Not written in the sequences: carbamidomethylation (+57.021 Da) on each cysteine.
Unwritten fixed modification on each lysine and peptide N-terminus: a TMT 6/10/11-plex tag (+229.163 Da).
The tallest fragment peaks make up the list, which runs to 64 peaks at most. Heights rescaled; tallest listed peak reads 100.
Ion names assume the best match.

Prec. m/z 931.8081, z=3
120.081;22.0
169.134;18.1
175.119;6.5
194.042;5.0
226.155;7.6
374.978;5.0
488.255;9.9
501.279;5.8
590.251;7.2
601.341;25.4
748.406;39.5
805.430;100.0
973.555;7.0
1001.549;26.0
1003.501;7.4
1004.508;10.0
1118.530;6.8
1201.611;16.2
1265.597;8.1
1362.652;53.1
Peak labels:
175.12 y1 +R
1003.50 y8
1118.53 y9 +D
1265.60 y10 +F
1362.65 y11 +P
488.26 b2 +EE
601.34 b3 +I
748.41 b4 +F
805.43 b5 +G
1001.55 b7 +PV
1201.61 b9-H2O
973.56 a7
120.08 immonium F
Putative peptide: EEIFGPVMSVLPFDTEEEVLQR
Confidence: strong, 90%
PTMs: only the fixed ones
Molecular formula: C123[13C]4H198N27[15N]O40S
Precursor error: -4.3 ppm
Explained intensity: 85%
Cleavages seen: 10 of 21
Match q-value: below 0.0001

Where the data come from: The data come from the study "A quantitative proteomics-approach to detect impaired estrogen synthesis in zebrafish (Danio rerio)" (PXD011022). Sample from Danio rerio. Digestion: trypsin. Tandem mass spectra were obtained on Q Exactive.